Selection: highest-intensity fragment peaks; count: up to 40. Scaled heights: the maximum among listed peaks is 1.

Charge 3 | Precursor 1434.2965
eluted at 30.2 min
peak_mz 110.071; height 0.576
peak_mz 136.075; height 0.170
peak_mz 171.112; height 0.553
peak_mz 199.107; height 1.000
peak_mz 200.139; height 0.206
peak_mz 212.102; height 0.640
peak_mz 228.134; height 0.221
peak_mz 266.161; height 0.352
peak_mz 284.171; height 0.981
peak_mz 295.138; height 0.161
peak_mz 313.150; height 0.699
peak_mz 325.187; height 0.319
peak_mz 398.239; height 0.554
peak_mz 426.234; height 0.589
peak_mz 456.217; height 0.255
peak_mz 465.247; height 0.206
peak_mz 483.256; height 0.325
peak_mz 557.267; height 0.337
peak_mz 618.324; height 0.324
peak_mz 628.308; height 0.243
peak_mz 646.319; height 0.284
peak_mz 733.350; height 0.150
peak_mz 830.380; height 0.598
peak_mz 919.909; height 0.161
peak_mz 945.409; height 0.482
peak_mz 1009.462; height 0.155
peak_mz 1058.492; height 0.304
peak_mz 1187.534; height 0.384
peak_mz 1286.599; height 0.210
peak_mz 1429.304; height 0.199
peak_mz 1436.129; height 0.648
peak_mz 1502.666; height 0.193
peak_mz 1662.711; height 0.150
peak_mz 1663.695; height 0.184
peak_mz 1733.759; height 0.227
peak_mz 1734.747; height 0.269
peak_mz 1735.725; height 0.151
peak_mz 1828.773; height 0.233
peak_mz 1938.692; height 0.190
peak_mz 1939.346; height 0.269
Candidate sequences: {"TPNLGYSFETNSGNAFHYFTYGVAC(cam)SEVEIDC(cam)LTGDHK": "90%"}
Modifications: carbamidomethylation on C25 and carbamidomethylation on C32; Theoretical neutral mass: 4299.8790 Da; Precursor mass error: -2.6 ppm; Measured neutral mass: 4299.868 Da; Stretches of unproven order: T1-P2, F8-E9, T10-V23, S26-E27, C32-L33, G35-D36, H37-K38
Marked peaks: 284.17 (y2+) | 456.22 (y4+) | 557.27 (y5+) | 830.38 (y7+) | 945.41 (y8+) | 1058.49 (y9+) | 1187.53 (y10+) | 1286.60 (y11+) | 1502.67 (y13+) | 1662.71 (y14+) | 1733.76 (y15+) | 199.11 (b2+) | 313.15 (b3+) | 426.23 (b4+) | 483.26 (b5+) | 646.32 (b6+) | 733.35 (b7+) | 1009.46 (b9+) | 266.16 (y2-H2O+) | 295.14 (b3-H2O+) | 465.25 (b5-H2O+) | 628.31 (b6-H2O+) | 171.11 (a2+) | 398.24 (a4+) | 618.32 (a6+) | 200.14 (int NL-CO) | 212.10 (int PN) | 228.13 (int NL) | 325.19 (int PNL) | 110.07 (imm. H) | 136.08 (imm. Y)

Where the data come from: Cleaved with trypsin. Data were collected on Orbitrap Exploris 480.